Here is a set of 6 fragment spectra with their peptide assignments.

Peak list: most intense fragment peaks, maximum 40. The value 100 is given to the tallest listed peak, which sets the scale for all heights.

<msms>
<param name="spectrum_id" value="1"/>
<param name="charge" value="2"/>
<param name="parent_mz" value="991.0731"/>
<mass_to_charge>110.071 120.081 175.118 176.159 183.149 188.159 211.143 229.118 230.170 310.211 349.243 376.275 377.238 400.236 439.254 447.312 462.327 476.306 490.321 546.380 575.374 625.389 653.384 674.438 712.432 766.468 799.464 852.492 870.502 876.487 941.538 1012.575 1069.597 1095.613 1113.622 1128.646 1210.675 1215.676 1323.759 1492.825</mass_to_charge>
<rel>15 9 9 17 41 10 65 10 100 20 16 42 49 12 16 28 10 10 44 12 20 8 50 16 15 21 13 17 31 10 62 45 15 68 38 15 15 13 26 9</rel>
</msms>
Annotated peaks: 376.275 y1 +K[TMT6plex], 447.312 y2 +A, 546.380 y3 +V, 674.438 y5 +GA, 1128.646 y9, 1215.676 y10 +S, 377.238 b1 +[TMT6plex]-F, 490.321 b2 +I, 653.384 b3 +Y, 766.468 b4 +I, 349.243 a1, 462.327 a2, 625.389 a3, 120.081 imm F, 230.170 intact tag
Candidate: [TMT6plex]-FIYISPDELGAVAK[TMT6plex] (prob. 99%)
Bond coverage: 9 of 13

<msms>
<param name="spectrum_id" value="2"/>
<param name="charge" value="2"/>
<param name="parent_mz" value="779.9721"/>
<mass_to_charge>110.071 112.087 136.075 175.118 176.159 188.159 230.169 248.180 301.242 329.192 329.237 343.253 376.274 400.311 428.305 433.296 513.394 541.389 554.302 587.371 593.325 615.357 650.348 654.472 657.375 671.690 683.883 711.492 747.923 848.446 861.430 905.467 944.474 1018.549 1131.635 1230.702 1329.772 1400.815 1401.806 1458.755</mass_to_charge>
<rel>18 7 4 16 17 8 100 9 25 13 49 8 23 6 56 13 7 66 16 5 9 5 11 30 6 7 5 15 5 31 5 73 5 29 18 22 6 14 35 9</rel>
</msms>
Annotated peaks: 376.274 y1 +K[TMT6plex], 433.296 y2 +G, 593.325 y3 +C[Carbamidomethyl], 650.348 y4 +G, 848.446 y6 +PT, 905.467 y7 +G, 1018.549 y8 +L, 1131.635 y9 +L, 1230.702 y10 +V, 329.237 b1 +[TMT6plex]-V, 428.305 b2 +V, 541.389 b3 +L, 654.472 b4 +L, 711.492 b5 +G, 301.242 a1, 400.311 a2, 513.394 a3, 230.169 intact tag
Candidate: [TMT6plex]-VVLLGPTGC[Carbamidomethyl]GK[TMT6plex] (prob. 99%)
Bond coverage: 9 of 10

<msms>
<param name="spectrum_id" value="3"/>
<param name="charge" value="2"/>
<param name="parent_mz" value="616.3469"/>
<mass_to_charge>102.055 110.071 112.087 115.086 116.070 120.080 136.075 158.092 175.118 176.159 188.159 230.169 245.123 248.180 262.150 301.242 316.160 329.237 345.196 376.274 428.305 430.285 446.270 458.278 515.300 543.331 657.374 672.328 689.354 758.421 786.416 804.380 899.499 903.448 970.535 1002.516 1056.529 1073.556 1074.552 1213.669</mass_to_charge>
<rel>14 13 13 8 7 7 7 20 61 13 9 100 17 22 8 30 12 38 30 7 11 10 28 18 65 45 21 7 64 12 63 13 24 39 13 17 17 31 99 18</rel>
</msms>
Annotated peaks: 175.118 y1 +R, 262.150 y2 +S, 446.270 y4 +LA, 689.354 y6 +NE, 804.380 y7 +D, 903.448 y8 +V, 329.237 b1 +[TMT6plex]-V, 428.305 b2 +V, 543.331 b3 +D, 657.374 b4 +N, 786.416 b5 +E, 899.499 b6 +L, 970.535 b7 +A, 158.092 y1-NH3, 245.123 y2-NH3, 316.160 y3-NH3, 672.328 y6-NH3, 301.242 a1, 758.421 a5, 102.055 imm E, 112.087 imm R-NH3, 230.169 intact tag
Candidate: [TMT6plex]-VVDNELASR (prob. 99%)
Bond coverage: 8 of 8

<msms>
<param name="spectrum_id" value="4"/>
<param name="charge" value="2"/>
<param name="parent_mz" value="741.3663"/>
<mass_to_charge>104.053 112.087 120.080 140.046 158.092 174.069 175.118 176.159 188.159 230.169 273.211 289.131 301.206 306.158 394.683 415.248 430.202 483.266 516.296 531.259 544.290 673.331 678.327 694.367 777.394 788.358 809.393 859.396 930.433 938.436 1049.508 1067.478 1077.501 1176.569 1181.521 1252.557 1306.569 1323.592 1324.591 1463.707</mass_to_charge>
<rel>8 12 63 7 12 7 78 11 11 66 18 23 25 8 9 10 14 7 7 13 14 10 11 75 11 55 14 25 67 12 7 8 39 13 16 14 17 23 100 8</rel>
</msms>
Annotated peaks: 175.118 y1 +R, 306.158 y2 +M, 694.367 y6, 809.393 y7 +D, 938.436 y8 +E, 1067.478 y9 +E, 1181.521 y10 +N, 301.206 b1 +[TMT6plex]-A, 415.248 b2 +N, 544.290 b3 +E, 673.331 b4 +E, 788.358 b5 +D, 859.396 b6 +A, 930.433 b7 +A, 1077.501 b8 +F, 1176.569 b9 +V, 158.092 y1-NH3, 289.131 y2-NH3, 273.211 a1, 516.296 a3, 1049.508 a8, 104.053 imm M, 112.087 imm R-NH3, 120.080 imm F, 230.169 intact tag
Candidate: [TMT6plex]-ANEEDAAFVMR (prob. 99%)
Bond coverage: 10 of 10

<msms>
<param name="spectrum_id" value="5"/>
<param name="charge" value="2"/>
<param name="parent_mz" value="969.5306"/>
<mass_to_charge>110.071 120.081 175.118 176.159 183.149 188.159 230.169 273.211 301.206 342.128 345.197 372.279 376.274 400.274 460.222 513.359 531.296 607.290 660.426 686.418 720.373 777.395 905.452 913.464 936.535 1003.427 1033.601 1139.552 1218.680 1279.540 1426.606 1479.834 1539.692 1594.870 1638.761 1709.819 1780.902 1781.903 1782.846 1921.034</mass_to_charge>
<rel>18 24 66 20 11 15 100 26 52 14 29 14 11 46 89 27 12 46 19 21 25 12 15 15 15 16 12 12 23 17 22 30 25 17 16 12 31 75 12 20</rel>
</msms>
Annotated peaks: 175.118 y1 +R, 686.418 y6, 1033.601 y9 +FSL, 1218.680 y11 +GQ, 345.197 b1 +[TMT6plex]-D, 460.222 b2 +D, 607.290 b3 +F, 720.373 b4 +I, 777.395 b5 +G, 905.452 b6 +Q, 1139.552 b8 +FS, 120.081 imm F, 230.169 intact tag
Candidate: [TMT6plex]-DDFIGQFSLPITSLR (prob. 99%)
Bond coverage: 9 of 14

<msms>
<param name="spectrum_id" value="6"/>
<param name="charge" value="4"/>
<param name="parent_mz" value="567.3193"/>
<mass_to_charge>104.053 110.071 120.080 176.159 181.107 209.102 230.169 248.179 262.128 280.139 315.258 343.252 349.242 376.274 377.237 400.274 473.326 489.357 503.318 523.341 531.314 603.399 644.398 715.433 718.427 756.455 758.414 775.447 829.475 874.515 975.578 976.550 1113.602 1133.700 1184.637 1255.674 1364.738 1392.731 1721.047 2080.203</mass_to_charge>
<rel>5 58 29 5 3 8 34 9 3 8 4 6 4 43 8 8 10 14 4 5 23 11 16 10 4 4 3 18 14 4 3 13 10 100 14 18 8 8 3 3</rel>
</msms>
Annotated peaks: 376.274 y1 +K[TMT6plex], 489.357 y2 +L, 603.399 y3 +N, 718.427 y4 +D, 775.447 y5 +G, 874.515 y6 +V, 343.252 b1 +[TMT6plex]-L, 400.274 b2 +G, 531.314 b3 +M, 644.398 b4 +L, 715.433 b5 +A, 829.475 b6 +N, 976.550 b7 +F, 1113.602 b8 +H, 1184.637 b9 +A, 1255.674 b10 +A, 1392.731 b11 +H, 758.414 y5-NH3, 315.258 a1, 503.318 a3, 1364.738 a11, 181.107 internal-HA-CO, 209.102 internal-HA, 280.139 internal-HAA, 104.053 imm M, 110.071 imm H, 120.080 imm F, 230.169 intact tag
Candidate: [TMT6plex]-LGMLANFHAAHVGDNLK[TMT6plex] (prob. 99%)
Bond coverage: 16 of 16

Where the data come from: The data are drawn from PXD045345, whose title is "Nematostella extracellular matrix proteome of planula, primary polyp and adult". The origin of the sample is Nematostella vectensis. Peptides were generated by digestion with trypsin. Which instrument? Q Exactive.